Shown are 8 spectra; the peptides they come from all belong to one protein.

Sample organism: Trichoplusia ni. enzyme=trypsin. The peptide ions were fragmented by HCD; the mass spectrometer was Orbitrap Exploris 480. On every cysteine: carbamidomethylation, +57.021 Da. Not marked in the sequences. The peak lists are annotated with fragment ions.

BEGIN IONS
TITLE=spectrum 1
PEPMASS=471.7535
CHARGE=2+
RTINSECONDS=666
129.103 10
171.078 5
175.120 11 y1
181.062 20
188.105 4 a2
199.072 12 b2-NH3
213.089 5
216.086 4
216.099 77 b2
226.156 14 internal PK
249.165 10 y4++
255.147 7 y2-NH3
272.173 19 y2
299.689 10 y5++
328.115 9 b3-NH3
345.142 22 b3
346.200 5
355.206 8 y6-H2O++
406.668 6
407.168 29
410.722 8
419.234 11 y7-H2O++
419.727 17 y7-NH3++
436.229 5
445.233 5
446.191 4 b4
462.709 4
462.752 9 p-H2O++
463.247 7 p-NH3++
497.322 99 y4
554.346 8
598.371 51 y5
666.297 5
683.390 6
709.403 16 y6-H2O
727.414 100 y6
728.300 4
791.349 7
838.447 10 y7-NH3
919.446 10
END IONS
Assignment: SQETPKPR
Confidence: secure

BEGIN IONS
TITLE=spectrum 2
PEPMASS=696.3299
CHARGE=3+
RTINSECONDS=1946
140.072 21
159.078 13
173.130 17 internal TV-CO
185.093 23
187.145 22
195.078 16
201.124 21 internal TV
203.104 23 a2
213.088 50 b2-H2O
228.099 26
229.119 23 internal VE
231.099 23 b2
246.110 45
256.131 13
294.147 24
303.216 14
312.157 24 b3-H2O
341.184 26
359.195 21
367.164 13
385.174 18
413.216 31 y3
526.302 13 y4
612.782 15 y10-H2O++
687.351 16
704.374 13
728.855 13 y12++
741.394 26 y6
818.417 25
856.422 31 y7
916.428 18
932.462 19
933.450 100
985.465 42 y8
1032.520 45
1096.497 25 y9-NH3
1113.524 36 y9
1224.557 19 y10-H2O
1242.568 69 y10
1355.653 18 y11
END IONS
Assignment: ETVETATIEQEDSQLHEK
Confidence: secure

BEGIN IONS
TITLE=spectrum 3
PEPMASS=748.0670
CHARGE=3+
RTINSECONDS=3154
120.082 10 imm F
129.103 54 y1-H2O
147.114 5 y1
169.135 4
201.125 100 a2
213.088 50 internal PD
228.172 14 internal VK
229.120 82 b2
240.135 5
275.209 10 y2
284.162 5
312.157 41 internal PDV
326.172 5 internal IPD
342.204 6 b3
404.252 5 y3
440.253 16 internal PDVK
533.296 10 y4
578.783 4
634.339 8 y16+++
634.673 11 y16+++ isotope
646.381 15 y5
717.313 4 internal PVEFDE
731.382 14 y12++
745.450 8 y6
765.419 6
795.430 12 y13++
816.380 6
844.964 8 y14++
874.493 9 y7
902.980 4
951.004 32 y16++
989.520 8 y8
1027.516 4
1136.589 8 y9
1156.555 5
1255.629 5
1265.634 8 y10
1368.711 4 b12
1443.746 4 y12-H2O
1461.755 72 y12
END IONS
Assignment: DIIPDVKPVEFDEVIEEKK
Confidence: secure

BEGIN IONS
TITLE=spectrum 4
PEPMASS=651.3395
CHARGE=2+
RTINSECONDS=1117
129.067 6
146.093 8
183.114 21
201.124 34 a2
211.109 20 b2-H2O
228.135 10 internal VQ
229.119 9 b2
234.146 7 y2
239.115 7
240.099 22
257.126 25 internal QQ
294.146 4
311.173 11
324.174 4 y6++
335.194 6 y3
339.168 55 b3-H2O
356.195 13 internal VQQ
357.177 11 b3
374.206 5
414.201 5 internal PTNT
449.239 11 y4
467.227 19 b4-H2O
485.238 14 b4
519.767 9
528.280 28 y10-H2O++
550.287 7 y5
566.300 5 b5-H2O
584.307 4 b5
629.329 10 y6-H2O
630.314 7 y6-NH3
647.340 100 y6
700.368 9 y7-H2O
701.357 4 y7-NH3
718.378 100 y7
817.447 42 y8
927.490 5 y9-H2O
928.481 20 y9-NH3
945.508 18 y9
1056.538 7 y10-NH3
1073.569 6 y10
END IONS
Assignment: EVQQVAPTNTSK
Confidence: secure

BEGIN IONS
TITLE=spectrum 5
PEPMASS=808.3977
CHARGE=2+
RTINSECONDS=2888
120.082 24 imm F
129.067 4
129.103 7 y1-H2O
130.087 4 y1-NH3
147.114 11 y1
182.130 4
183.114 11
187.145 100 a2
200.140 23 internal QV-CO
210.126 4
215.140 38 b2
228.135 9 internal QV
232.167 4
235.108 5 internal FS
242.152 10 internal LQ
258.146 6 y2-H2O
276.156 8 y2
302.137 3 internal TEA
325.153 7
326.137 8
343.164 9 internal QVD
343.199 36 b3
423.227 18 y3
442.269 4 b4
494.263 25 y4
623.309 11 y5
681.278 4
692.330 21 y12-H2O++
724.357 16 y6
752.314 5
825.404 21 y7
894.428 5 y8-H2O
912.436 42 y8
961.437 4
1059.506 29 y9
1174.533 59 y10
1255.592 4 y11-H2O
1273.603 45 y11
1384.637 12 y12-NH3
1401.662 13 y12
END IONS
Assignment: TLQVDFSTTEAFEK
Confidence: secure

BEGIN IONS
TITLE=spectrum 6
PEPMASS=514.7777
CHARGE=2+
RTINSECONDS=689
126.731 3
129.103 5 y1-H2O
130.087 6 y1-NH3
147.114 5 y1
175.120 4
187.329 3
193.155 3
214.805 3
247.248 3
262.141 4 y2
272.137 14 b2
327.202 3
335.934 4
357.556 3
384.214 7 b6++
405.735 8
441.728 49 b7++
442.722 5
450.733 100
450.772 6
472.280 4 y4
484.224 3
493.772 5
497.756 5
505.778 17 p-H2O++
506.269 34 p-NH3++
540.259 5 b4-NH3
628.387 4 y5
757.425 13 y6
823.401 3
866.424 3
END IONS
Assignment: RDERPIDK
Confidence: secure

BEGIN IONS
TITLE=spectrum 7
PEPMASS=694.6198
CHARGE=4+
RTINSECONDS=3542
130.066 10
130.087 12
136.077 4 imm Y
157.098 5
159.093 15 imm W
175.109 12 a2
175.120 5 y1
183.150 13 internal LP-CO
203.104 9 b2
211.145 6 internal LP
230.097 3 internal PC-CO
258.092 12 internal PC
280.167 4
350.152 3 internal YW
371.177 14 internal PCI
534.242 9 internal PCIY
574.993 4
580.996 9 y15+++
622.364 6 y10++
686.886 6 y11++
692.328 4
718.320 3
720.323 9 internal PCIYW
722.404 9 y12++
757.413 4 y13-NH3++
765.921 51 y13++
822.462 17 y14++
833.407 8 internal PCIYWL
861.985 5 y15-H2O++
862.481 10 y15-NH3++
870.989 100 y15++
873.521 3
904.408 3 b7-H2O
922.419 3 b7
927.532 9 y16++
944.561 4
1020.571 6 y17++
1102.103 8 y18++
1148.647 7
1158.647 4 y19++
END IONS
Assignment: TTPCIYWLPLSAETIAIKEEQRR
Confidence: secure

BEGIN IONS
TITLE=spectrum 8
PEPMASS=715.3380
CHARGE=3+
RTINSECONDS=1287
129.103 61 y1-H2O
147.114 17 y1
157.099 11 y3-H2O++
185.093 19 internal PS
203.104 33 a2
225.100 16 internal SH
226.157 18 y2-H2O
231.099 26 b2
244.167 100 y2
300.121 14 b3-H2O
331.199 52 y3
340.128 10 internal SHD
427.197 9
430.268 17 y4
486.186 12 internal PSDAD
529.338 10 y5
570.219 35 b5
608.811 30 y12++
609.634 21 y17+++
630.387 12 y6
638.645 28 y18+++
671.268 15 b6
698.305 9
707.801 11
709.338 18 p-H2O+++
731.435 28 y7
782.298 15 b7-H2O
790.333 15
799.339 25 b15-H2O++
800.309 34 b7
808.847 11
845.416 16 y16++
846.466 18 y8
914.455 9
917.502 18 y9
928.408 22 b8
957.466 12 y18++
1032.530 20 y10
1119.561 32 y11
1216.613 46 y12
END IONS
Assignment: TESHDTEKPSDADTTVVSPK
Confidence: secure

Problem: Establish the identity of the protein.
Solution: Venom dipeptidyl peptidase 4 (LOC113501552, A0A7E5WD01).